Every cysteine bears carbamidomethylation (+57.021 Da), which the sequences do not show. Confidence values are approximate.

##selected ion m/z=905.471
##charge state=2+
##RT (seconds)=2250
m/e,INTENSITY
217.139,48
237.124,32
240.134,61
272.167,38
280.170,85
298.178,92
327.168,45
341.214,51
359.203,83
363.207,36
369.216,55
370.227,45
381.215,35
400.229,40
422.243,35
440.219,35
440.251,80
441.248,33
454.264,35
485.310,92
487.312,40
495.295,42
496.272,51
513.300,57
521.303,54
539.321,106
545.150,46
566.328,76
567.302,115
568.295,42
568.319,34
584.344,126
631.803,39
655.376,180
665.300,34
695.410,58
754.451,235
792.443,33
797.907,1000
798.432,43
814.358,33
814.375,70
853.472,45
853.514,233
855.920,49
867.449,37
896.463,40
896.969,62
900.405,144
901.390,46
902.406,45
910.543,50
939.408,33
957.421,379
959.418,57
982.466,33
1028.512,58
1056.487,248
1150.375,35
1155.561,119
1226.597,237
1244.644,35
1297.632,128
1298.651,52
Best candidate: SKPSIAAVVGSMDAHPSR (secure, 99%)
Modified residues: none; Formula: C76H128N24O25S; Monoisotopic mass: 1808.9203 Da; Explained intensity: 71%; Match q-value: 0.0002; Residues the ladder does not order: S1-K2, P3-I5, S11-D13, P16-R18
Peak labels: {"298.178": "int PSI", "359.203": "y3", "369.216": "int PSIA", "440.251": "int PSIAA", "485.310": "a5", "495.295": "b5-H2O", "496.272": "y4", "513.300": "b5", "539.321": "int PSIAAV", "566.328": "b6-H2O", "567.302": "y5", "584.344": "b6", "655.376": "b7", "665.300": "y6-NH3", "754.451": "b8", "797.907": "y16 2+", "853.514": "b9", "896.463": "prec-H2O 2+", "896.969": "prec-NH3 2+", "900.405": "y8", "910.543": "b10", "939.408": "y9-H2O", "957.421": "y9", "1056.487": "y10", "1155.561": "y11", "1226.597": "y12", "1297.632": "y13"}

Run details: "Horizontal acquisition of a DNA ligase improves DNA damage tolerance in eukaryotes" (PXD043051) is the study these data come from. The sample originates from Adineta vaga. Sample conditions: material: whole animal soluble protein extract. Peptides were produced with trypsin as the protease. Acquisition was done on timsTOF Pro.